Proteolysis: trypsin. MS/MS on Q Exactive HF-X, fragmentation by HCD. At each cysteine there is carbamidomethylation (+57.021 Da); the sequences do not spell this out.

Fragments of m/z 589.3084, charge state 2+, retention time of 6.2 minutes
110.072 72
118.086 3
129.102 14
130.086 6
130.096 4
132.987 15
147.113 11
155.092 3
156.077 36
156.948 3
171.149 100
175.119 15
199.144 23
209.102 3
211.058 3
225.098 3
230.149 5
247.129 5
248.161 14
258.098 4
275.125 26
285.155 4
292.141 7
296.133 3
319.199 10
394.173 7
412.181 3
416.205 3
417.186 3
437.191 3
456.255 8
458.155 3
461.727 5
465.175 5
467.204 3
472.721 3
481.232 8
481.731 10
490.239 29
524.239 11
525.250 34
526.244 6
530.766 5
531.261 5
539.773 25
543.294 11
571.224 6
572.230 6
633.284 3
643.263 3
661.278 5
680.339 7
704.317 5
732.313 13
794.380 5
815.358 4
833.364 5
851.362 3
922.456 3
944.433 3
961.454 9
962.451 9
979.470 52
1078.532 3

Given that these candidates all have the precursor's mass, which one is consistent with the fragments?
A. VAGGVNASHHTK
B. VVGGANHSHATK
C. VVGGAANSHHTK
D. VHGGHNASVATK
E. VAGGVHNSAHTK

B, peptide VVGGANHSHATK. How many b and y ions match? 7 for A, 14 for B, 10 for C, 5 for D and 8 for E.

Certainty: very high, 99%
Interpreted peaks:
- a2, 171.149
- imm. H, 110.072
- y10, 979.470
- y10²⁺, 490.239
- y11²⁺, 539.773
- b2, 199.144
- y2, 248.161
- y1-H2O, 129.102
- y5, 543.294
- y1, 147.113
- y3, 319.199
- y10-NH3²⁺, 481.731
- y10-NH3, 962.451
- y10-H2O, 961.454
- y4, 456.255
- b6-NH3, 481.232
- y6, 680.339
- y1-NH3, 130.086
- y11-H2O²⁺, 530.766
- y9²⁺, 461.727
- y11-NH3²⁺, 531.261
- y7, 794.380
- y2-H2O, 230.149
- VGGA internal, 285.155
- y9, 922.456
- SHA internal, 296.133
- y11, 1078.532
- HS internal, 225.098
- HA internal, 209.102